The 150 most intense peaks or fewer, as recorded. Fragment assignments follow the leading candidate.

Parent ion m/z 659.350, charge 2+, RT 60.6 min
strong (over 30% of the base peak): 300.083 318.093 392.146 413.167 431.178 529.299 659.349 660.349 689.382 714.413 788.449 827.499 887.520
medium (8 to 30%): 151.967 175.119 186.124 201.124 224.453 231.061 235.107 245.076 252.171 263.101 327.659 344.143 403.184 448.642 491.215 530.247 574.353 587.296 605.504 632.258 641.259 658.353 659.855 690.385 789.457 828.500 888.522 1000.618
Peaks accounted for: 887.520 -> y8 | 788.449 -> y7 | 659.349 -> parent^2 | 689.382 -> y6 | 318.093 -> b3 | 300.083 -> b3-18 | 413.167 -> b4-18 | 431.178 -> b4 | 690.385 -> y6 M+1 | 231.061 -> b2 | 888.522 -> y8 M+1 | 574.353 -> y5 | 789.457 -> y7 M+1 | 659.855 -> parent^2 M+1 | 530.247 -> b5 | 403.184 -> a4 | 186.124 -> GK internal | 201.124 -> SI internal
Proposed peptide: DDSIVVDGKEIK
Chance of being right: 0.99
Could also be: none close
Molecular formula: C56H96N14O22 | Intensity explained: 62% | Protein match: Glyceraldehyde-3-phosphate dehydrogenase (gap, O67161) | Location: 62-73 | Neutral mass: 1316.685 Da

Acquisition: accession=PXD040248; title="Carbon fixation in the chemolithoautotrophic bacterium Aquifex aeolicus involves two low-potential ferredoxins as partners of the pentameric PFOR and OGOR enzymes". Sample organism: Aquifex aeolicus. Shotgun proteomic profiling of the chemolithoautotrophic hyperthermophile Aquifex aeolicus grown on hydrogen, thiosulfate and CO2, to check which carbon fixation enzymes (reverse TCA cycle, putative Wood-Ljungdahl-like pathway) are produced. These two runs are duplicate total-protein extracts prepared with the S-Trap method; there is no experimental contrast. Sample details: strain: VF5; material: cells; medium: SME mineral medium with H2/CO2 and thiosulfate; time: late exponential phase; extract: soluble fraction. Enzymatic digestion was performed using trypsin. The spectra come from Q Exactive, and fragmentation was by HCD.